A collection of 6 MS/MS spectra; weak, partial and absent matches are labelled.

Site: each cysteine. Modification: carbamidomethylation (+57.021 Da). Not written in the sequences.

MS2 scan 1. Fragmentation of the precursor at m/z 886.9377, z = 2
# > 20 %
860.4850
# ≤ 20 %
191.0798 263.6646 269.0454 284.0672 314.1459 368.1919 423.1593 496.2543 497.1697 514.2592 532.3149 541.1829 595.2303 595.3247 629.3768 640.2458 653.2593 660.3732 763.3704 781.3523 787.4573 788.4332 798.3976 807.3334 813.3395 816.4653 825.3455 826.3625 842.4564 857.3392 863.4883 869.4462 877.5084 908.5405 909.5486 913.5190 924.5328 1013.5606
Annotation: no assignments
Match: unknown

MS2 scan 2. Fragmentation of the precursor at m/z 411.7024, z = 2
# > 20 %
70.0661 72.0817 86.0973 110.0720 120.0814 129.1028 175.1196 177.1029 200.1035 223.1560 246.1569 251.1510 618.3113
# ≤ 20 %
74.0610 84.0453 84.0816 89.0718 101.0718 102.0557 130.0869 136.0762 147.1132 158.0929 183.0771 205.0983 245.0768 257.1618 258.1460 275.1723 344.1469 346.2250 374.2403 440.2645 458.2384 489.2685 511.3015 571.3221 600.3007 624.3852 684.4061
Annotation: 147.1132: y1+ | 275.1723: y2+ | 374.2403: y3+ | 489.2685: y4+ | 618.3113: y5+ | 205.0983: b2+ | 129.1028: y1-H2O+ | 130.0869: y1-NH3+ | 257.1618: y2-H2O+ | 258.1460: y2-NH3+ | 600.3007: y5-H2O+ | 177.1029: a2+ | 344.1469: EDV internal | 72.0817: imm. V | 84.0453: imm. E-H2O | 84.0816: imm. K-NH3 | 101.0718: imm. Q | 102.0557: imm. E | 120.0814: imm. F
Match: GFEDVQK (95%)
Modifications: none; Precursor error: -2.0 ppm; Bond coverage: 5 of 6; Order not fixed by the main ion series: G1-F2

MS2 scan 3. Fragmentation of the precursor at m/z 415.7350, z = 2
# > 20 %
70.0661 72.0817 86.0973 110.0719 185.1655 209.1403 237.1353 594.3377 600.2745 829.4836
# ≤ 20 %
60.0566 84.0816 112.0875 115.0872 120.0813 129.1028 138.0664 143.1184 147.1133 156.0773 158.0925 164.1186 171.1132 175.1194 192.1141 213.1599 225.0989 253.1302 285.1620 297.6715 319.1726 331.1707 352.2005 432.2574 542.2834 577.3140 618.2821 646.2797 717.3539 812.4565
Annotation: no assignments
Match: no peptide assigned

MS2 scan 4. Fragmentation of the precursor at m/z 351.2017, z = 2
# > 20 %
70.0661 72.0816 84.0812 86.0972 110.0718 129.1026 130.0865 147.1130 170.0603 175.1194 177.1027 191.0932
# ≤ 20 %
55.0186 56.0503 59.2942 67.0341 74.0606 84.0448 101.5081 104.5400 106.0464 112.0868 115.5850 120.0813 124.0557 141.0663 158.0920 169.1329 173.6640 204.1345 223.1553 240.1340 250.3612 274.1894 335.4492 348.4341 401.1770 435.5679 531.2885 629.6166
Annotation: no assignments
Match: no peptide assigned

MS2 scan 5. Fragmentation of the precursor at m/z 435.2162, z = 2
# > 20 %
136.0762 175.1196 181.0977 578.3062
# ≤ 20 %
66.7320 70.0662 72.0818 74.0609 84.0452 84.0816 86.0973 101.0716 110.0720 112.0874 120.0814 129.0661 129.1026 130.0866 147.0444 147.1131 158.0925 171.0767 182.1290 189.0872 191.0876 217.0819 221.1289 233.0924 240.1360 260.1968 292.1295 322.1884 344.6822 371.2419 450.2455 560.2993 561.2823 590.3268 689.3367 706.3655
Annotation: no assignments
Match: none found

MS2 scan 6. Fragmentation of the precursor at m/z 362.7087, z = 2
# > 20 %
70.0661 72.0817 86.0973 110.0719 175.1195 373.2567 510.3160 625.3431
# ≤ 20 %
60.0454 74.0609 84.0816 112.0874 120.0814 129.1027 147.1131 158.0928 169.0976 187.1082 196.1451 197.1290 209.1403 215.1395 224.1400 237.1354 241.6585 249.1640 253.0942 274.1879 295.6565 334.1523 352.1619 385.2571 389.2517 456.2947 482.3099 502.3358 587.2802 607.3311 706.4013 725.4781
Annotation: no assignments
Match: no confident match

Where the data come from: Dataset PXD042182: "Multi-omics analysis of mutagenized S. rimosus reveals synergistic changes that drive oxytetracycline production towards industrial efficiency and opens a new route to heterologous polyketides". Species of origin: Streptomyces rimosus subsp. rimosus. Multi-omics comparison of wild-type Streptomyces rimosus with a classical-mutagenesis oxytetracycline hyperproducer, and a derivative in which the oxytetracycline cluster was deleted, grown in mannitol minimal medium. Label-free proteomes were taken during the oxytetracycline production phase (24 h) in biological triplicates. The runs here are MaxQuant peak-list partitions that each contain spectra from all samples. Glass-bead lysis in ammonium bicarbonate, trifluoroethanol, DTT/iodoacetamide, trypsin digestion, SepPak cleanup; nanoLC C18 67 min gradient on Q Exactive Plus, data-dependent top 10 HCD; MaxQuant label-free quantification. Protein cleavage by trypsin. Processing: isotope clusters collapsed and converted to charge 1; other peaks left as measured.